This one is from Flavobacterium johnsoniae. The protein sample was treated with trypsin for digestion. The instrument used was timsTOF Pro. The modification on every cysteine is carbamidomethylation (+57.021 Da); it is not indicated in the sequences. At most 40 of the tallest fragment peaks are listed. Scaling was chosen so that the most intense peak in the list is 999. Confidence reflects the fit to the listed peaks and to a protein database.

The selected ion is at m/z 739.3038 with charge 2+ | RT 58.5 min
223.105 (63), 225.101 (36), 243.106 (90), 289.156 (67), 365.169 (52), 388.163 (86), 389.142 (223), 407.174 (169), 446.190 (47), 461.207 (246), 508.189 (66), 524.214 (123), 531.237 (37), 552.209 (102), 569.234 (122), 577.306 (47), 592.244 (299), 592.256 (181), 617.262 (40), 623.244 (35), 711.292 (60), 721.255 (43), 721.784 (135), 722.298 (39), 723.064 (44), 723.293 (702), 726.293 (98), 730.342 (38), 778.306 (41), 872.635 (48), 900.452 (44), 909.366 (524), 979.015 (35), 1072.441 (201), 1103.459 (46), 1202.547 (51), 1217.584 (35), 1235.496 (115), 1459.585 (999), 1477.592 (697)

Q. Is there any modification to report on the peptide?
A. No, none.

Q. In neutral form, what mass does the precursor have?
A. Neutral mass: 1476.593 Da; formula: (m/z − 1.00728) × 2.

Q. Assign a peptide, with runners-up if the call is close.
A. {"QNYYWMMGDNR": 0.99}

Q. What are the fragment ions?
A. [(723.293, "y6"), (1477.592, "prec"), (909.366, "y7"), (461.207, "y4"), (389.142, "b3-NH3"), (1072.441, "y8"), (592.256, "y5"), (569.234, "b4"), (1235.496, "y9"), (552.209, "b4-NH3"), (243.106, "b2"), (388.163, "b3-H2O"), (289.156, "y2"), (446.190, "y7-H2O^2+"), (225.101, "b2-H2O")]

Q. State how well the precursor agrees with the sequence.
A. +1.1 ppm, based on a calculated m/z of 739.3030.